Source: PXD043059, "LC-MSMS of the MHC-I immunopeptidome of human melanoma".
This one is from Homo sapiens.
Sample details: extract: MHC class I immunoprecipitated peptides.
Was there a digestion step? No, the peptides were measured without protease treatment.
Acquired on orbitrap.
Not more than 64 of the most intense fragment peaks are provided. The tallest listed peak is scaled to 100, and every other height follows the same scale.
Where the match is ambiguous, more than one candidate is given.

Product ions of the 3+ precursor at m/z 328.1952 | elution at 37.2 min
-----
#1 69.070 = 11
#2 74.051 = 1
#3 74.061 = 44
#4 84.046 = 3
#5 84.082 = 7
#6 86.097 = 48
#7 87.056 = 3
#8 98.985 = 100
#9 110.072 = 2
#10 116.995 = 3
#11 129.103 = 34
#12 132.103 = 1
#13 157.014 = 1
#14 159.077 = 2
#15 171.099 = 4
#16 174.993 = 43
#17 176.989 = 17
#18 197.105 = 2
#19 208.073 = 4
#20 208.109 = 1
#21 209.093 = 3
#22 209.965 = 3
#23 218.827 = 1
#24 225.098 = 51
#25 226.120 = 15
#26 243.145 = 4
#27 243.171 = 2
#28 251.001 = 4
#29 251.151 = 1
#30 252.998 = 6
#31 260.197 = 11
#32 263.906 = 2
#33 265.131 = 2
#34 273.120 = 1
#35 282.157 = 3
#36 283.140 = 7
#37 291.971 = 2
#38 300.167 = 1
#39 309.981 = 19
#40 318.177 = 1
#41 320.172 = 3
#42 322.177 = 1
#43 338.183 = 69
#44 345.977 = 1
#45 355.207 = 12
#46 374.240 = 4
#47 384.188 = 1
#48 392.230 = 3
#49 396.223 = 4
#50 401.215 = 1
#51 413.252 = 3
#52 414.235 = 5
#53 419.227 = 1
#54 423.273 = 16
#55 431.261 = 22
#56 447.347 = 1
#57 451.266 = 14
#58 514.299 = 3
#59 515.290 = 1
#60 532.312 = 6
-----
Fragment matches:
  132.103 y1
  260.197 y2
  374.240 y3
  431.261 y4
  532.312 y5
  225.098 b2
  338.183 b3
  451.266 b4
  243.171 y2-NH3
  413.252 y4-H2O
  414.235 y4-NH3
  514.299 y5-H2O
  320.172 b3-H2O
  197.105 a2
  423.273 a4
  273.120 internal TGN
  300.167 internal GNK
  401.215 internal TGNK
  74.061 imm T
  84.082 imm K-NH3
  86.097 imm L/I
  87.056 imm N
  110.072 imm H
Candidates: {"SHIITGNKI": "99%"}
PTMs: none; Formula: C43H75N13O13; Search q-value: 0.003; Measured neutral mass: 981.564 Da; Order taken from the database: S1-H2